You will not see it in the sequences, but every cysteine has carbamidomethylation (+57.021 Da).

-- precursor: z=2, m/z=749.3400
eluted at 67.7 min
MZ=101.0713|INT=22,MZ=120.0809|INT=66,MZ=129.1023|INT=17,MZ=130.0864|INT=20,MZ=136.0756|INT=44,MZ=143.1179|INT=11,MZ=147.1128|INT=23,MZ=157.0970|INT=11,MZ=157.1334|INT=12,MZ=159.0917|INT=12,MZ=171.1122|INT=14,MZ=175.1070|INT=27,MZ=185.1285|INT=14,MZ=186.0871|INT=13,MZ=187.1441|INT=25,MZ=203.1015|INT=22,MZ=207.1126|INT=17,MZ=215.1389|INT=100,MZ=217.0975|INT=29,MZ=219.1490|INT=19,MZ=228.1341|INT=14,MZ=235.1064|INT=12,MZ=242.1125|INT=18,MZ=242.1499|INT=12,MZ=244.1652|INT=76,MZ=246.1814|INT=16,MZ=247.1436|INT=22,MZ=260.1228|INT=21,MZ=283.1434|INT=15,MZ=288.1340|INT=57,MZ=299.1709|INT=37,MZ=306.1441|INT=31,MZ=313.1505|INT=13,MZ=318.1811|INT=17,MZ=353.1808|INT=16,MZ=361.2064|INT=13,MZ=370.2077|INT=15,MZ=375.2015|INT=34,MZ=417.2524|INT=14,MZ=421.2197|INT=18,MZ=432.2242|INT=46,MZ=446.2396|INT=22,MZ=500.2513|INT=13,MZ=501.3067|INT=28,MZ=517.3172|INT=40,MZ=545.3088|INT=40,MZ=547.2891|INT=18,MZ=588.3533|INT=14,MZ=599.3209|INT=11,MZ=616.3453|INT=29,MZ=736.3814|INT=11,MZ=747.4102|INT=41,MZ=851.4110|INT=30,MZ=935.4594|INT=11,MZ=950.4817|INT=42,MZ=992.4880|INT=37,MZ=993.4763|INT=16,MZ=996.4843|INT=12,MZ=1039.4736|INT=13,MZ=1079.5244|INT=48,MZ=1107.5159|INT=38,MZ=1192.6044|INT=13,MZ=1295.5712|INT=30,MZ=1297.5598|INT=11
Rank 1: TTGMDGGMSIWDVK (confidence 99%)
Modified residues: none
Monoisotopic mass: 1496.6640 Da
Precursor mass error: +1.0 ppm
Share of listed intensity explained: 23%
Bonds covered: 10 of 13
Species: Homo sapiens
Order taken from the database: G7-M8, S9-I10
Peak annotations:
y_1 +K: 147.1128
y_2 +V: 246.1814
y_3 +D: 361.2064
y_4 +W: 547.2891
y_6 +SI: 747.4102
y_8 +GM: 935.4594
y_9 +G: 992.4880
y_10 +D: 1107.5159
y_12 +GM: 1295.5712
b_2 +TT: 203.1015
b_3 +G: 260.1228
y_1-H2O: 129.1023
y_1-NH3: 130.0864
b_3-H2O: 242.1125
a_2: 175.1070
imm(W): 159.0917

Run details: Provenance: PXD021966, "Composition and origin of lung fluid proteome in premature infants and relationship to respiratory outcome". Material from Homo sapiens was analysed. Experimental condition: material: tracheal aspirate; clinical group: intubated premature infant with lung injury. The protein sample was treated with trypsin for digestion. Instrument and fragmentation method: Q Exactive, HCD.